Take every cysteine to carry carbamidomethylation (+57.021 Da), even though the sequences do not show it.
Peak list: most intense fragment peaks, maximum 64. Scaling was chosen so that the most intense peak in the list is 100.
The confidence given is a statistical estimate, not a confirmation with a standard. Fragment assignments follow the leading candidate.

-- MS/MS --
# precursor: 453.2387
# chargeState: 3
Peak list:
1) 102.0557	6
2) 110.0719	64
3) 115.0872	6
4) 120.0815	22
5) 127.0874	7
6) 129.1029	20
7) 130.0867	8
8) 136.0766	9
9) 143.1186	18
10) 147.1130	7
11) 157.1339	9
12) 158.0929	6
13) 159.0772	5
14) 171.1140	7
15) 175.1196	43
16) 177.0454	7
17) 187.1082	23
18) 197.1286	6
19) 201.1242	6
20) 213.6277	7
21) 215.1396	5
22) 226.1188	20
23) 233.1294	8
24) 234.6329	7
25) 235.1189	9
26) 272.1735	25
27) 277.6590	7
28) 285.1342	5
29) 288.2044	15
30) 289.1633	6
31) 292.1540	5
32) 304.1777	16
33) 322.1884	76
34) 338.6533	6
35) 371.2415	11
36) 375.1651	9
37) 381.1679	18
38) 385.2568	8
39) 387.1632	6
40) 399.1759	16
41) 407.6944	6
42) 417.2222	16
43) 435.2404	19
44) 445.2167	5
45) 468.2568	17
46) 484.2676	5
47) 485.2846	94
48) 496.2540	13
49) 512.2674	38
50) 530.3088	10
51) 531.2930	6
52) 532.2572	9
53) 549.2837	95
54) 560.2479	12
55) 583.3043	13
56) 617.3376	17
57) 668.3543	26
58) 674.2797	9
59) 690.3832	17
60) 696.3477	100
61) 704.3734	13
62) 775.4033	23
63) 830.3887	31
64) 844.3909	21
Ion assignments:
175.1196	y1 +R
289.1633	y2 +N
417.2222	y3 +Q
530.3088	y4 +L
617.3376	y5 +S
704.3734	y6 +S
775.4033	y7 +A
285.1342	b2 +HF
399.1759	b3 +N
512.2674	b4 +I
583.3043	b5 +A
292.1540	b5 2+
158.0929	y1-NH3
381.1679	b3-H2O
484.2676	a4
110.0719	imm H
120.0815	imm F
ID: HFNIAASSLQNR (confidence 0.99)
Modified residues: none; Explained intensity: 27%; Bonds covered: 10 of 11; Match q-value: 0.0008; Neutral mass: 1356.694 Da; Order not fixed by the main ion series: H1-F2

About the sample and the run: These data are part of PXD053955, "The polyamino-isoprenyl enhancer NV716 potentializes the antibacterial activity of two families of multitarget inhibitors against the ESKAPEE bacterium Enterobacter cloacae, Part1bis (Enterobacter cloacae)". The sample analysed here came from Enterobacter cloacae. The sample: strain: ATCC 23355; material: cell lysate; extract: streptavidin enrichment of click-labelled proteins. Proteins were cut into peptides with trypsin. Acquisition was done on Q Exactive Plus. Charge deconvolution was applied to those fragments whose charge was readable.